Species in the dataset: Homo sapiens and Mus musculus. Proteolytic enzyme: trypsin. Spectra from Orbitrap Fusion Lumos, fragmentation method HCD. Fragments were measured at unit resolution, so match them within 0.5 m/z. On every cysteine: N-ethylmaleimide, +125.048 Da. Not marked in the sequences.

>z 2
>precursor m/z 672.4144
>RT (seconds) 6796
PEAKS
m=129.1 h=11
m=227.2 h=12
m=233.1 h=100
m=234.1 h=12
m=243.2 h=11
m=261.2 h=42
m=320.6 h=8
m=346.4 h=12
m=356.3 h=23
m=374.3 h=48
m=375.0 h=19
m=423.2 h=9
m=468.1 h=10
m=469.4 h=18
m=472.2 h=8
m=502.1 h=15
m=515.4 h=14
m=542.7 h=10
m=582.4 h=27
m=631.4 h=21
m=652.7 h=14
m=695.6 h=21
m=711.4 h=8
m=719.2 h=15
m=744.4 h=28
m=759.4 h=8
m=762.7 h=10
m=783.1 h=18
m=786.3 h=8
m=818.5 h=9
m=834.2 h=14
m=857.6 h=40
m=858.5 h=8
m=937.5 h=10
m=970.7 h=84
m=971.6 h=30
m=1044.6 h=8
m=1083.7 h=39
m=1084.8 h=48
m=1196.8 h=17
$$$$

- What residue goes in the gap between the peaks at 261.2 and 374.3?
  The peaks are 113.1 apart, matching leucine or isoleucine (L/I) with residue mass 113.1.

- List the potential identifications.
  M(+15.99)IIIIIEIIEK
Estimated probability: 99%

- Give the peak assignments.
  y1-H2O at 129.1 | a2 at 233.1 | b2-H2O at 243.2 | b2 at 261.2 | a3 at 346.4 | b3-H2O at 356.3 | b3 at 374.3 | b4-H2O at 469.4 | y9^2+ at 542.7 | b5-H2O at 582.4 | y5 at 631.4 | y6 at 744.4 | y7 at 857.6 | y7 isotope at 858.5 | y8 at 970.7 | y8 isotope at 971.6 | y9 at 1083.7 | y10 at 1196.8

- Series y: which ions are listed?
  y5, y6, y7, y8, y9 and y10.

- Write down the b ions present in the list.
  b2 and b3.

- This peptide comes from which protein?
  Plectin (PLEC, Q15149, Homo sapiens), residues 3755 to 3765 (not unique: other genes encoding it, 1).

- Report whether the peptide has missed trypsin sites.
  Count: 0.